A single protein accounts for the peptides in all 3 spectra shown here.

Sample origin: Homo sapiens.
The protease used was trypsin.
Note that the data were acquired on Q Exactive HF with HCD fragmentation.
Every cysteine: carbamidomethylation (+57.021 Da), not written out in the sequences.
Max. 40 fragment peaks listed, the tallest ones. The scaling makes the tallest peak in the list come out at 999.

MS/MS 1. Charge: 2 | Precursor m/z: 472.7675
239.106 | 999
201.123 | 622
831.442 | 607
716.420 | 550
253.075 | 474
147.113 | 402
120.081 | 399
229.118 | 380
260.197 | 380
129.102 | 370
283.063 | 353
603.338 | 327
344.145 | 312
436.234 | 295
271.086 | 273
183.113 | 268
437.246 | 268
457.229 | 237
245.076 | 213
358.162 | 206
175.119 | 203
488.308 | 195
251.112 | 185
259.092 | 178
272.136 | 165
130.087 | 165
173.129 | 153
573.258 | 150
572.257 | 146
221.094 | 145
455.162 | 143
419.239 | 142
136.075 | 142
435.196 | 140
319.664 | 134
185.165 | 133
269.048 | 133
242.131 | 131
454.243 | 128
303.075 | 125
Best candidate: LDLDEVIK - firm
Fragment assignments: 147.113 = y1+ | 260.197 = y2+ | 488.308 = y4+ | 603.338 = y5+ | 716.420 = y6+ | 831.442 = y7+ | 229.118 = b2+ | 457.229 = b4+ | 129.102 = y1-H2O+ | 130.087 = y1-NH3+ | 201.123 = a2+ | 344.145 = int. DLD | 358.162 = int. LDE

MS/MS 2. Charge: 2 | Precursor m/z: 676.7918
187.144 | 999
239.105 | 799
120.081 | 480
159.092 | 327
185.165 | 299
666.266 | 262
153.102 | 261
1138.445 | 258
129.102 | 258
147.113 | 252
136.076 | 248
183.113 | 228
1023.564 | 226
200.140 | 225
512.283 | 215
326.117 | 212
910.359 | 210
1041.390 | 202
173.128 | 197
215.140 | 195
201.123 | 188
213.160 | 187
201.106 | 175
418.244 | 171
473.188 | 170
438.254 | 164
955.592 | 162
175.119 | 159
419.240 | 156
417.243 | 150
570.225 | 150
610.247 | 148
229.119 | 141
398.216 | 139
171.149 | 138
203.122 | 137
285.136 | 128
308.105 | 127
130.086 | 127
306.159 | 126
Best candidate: TIPMDGQHFCF - firm
Fragment assignments: 326.117 = y2+ | 473.188 = y3+ | 610.247 = y4+ | 910.359 = y7+ | 1041.390 = y8+ | 1138.445 = y9+ | 215.140 = b2+ | 308.105 = y2-H2O+ | 187.144 = a2+ | 666.266 = int. PMDGQH | 120.081 = Imm-F

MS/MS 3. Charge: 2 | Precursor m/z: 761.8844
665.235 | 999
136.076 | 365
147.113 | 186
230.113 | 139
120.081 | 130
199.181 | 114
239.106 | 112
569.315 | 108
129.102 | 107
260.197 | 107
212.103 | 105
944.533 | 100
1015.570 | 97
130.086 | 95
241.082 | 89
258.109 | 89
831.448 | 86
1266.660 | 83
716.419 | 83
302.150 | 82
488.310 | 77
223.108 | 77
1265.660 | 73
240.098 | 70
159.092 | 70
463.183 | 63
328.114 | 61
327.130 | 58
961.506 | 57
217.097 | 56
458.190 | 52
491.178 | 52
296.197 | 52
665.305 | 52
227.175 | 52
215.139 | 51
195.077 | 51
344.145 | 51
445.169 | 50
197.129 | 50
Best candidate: QESYALDLDEVIK - firm
Fragment assignments: 147.113 = y1+ | 260.197 = y2+ | 488.310 = y4+ | 716.419 = y6+ | 831.448 = y7+ | 944.533 = y8+ | 1015.570 = y9+ | 1265.660 = y11+ | 258.109 = b2+ | 129.102 = y1-H2O+ | 130.086 = y1-NH3+ | 240.098 = b2-H2O+ | 241.082 = b2-NH3+ | 327.130 = b3-H2O+ | 328.114 = b3-NH3+ | 491.178 = b4-NH3+ | 230.113 = a2+ | 344.145 = int. DLD | 136.076 = Imm-Y | 1266.660 = y11+ 13C

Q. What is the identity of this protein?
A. Aldehyde dehydrogenase X, mitochondrial (ALDH1B1, P30837).

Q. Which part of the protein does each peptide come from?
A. QESYALDLDEVIK (132-144), LDLDEVIK (137-144), TIPMDGQHFCF (160-170).

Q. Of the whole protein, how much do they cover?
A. They cover 5% of the protein, 24 of its 517 residues.